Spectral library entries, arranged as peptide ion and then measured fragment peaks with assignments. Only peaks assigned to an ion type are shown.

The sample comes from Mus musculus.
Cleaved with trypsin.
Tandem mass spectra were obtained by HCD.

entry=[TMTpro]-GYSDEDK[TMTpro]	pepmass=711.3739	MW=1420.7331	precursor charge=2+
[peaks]
305.214; 23 (tag ion)
362.236; 21 (b(1))
451.320; 88 (y(1))
497.304; 9 (a(2))
525.299; 23 (b(2))
566.346; 24 (y(2))
584.334; 4 (a(3))
612.331; 17 (b(3))
677.376; 6 (y(3)-H2O)
695.388; 48 (y(3))
702.369; 31 (precursor-H2O 2+)
727.358; 70 (b(4))
810.416; 18 (y(4))
828.406; 3 (a(5))
856.399; 23 (b(5))
897.448; 27 (y(5))
971.427; 100 (b(6))
1060.510; 18 (y(6))
END
Estimated confidence: 99%

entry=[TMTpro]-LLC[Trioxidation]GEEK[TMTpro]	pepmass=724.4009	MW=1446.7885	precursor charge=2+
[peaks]
305.214; 12 (tag ion)
390.303; 15 (a(1))
418.298; 66 (b(1))
451.320; 43 (y(1))
503.388; 4 (a(2))
531.383; 81 (b(2))
562.352; 5 (y(2)-H2O)
580.362; 30 (y(2))
682.375; 4 (b(3))
691.394; 3 (y(3)-H2O)
709.404; 18 (y(3))
715.395; 2 (precursor-H2O 2+)
739.397; 3 (b(4))
748.415; 12 (y(4)-H2O)
766.426; 100 (y(4))
868.439; 4 (b(5))
899.409; 5 (y(5)-H2O)
917.420; 19 (y(5))
1030.504; 4 (y(6))
END
Estimated confidence: 90%

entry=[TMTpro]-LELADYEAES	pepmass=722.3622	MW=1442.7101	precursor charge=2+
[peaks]
136.076; 61 (imm. Y)
173.092; 7 (internal EA-CO)
183.076; 2 (internal EA-H2O)
187.071; 3 (internal AD)
201.087; 12 (internal EA)
217.082; 14 (y(2)-H2O)
235.092; 2 (y(2))
251.103; 7 (internal DY-CO)
265.118; 2 (internal YE-CO)
279.098; 3 (internal DY)
288.119; 5 (y(3)-H2O)
293.113; 10 (internal YE)
300.155; 3 (internal LAD)
364.150; 1 (internal YEA)
390.304; 1 (a(1))
408.140; 3 (internal DYE)
418.298; 6 (b(1))
479.177; 1 (internal ADYE)
547.341; 18 (b(2))
632.430; 1 (a(3))
660.425; 21 (b(3))
731.462; 20 (b(4))
828.478; 2 (b(5)-H2O)
846.486; 100 (b(5))
981.557; 4 (a(6))
1009.552; 20 (b(6))
1110.600; 3 (a(7))
1138.594; 22 (b(7))
1209.632; 7 (b(8))
END
Estimated confidence: 99%

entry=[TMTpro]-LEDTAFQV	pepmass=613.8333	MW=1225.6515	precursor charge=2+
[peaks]
120.081; 93 (imm. F)
191.118; 3 (internal AF-CO)
219.112; 2 (internal AF)
228.134; 27 (y(2)-H2O)
229.118; 19 (y(2)-NH3)
246.145; 9 (y(2))
276.134; 18 (internal FQ)
305.214; 2 (tag ion)
376.186; 4 (y(3)-NH3)
390.303; 1 (a(1))
393.213; 2 (y(3))
418.298; 9 (b(1))
547.341; 9 (b(2))
662.367; 20 (b(3))
735.420; 2 (a(4))
745.404; 18 (b(4)-H2O)
763.415; 32 (b(4))
806.457; 11 (a(5))
816.441; 13 (b(5)-H2O)
834.451; 100 (b(5))
953.525; 10 (a(6))
963.509; 1 (b(6)-H2O)
981.520; 31 (b(6))
1109.582; 2 (b(7))
END
Estimated confidence: 99%